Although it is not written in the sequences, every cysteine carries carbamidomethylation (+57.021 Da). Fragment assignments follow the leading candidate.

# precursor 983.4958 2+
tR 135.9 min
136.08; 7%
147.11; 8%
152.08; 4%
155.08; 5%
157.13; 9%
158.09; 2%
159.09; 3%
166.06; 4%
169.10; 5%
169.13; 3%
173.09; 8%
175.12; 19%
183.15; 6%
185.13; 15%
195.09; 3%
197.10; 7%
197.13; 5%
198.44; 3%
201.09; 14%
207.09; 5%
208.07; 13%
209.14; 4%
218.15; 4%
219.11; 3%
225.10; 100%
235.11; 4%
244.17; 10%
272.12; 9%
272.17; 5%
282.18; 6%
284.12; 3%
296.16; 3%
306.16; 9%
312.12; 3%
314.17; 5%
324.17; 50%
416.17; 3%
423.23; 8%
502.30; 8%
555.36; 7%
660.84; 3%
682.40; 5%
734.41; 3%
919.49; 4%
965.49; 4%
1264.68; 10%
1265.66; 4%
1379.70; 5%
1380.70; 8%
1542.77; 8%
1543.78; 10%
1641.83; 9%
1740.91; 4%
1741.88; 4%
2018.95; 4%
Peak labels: y1 +R (175.12), y5 (555.36), y11 (1264.68), y12 +D (1379.70), y13 +Y (1542.77), y14 +V (1641.83), y15 +V (1740.91), b2 +SH (225.10), b3 +V (324.17), b4 +V (423.23), y1-NH3 (158.09), b2-H2O (207.09), b3-H2O (306.16), a2 (197.10), AL-CO internal (157.13), PA internal (169.10), AL internal (185.13), LPA internal (282.18), immonium Y (136.08), y12 M+1 (1380.70), y13 M+1 (1543.78)
Peptide: SHVVYDNTYMSLPALVR with an M+1 precursor (prob. 90%)
Mods: none; Matched intensity: 63%; Protein: VWFA domain-containing protein (CHLRE_09g401900v5, A0A2K3DCR6); Position in protein: 833-849; Neutral mass: 1964.977 Da (M+1 peak); Stretches of unproven order: S1-H2, N7-L12, P13-V16

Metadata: The sample derives from Chlamydomonas reinhardtii. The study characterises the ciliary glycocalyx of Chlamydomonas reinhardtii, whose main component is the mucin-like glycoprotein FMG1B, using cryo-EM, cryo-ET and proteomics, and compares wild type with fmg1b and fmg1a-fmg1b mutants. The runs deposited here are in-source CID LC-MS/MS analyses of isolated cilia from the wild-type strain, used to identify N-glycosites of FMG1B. Conditions of this sample: strain: M32; genotype: wild type; material: isolated cilia. The proteins underwent trypsin digestion. Mass spectrometer: Q Exactive HF. Fragmentation method: HCD.